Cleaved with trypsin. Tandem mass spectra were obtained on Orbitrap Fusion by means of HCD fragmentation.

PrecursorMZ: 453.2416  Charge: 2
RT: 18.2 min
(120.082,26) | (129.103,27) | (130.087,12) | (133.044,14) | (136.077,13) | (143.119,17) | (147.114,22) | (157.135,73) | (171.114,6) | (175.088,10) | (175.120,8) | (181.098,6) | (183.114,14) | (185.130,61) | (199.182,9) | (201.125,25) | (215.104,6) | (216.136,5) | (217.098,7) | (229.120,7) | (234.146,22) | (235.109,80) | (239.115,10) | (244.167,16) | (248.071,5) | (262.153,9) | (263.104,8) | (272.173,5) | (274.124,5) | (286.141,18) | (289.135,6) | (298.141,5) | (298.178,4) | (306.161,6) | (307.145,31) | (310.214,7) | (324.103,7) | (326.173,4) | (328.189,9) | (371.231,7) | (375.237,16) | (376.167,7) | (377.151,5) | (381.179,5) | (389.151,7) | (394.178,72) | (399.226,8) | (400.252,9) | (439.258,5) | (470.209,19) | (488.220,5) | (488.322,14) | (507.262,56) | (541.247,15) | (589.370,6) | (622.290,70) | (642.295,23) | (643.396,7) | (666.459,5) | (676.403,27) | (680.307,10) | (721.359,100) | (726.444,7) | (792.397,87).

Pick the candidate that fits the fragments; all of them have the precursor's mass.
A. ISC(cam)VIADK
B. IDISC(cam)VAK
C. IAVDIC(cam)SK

IAVDIC(cam)SK, choice C.

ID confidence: 99%
Peak labels: 721.359 -> y(6) | 792.397 -> y(7) | 157.135 -> a(2) | 394.178 -> y(3) | 622.290 -> y(5) | 185.130 -> b(2) | 507.262 -> y(4) | 129.103 -> y(1)-H2O | 201.125 -> int. DI-CO | 234.146 -> y(2) | 147.114 -> y(1) | 286.141 -> int. AVD | 143.119 -> int. AV-CO | 133.044 -> imm. C(cam) | 130.087 -> y(1)-NH3 | 328.189 -> int. VDI | 399.226 -> b(4) | 389.151 -> int. DIC(cam) | 376.167 -> y(3)-H2O | 371.231 -> a(4) | 229.120 -> int. DI | 215.104 -> int. VD | 171.114 -> int. AV | 248.071 -> int. C(cam)S | 274.124 -> int. IC(cam) | 216.136 -> y(2)-H2O | 488.220 -> int. VDIC(cam) | 377.151 -> y(3)-NH3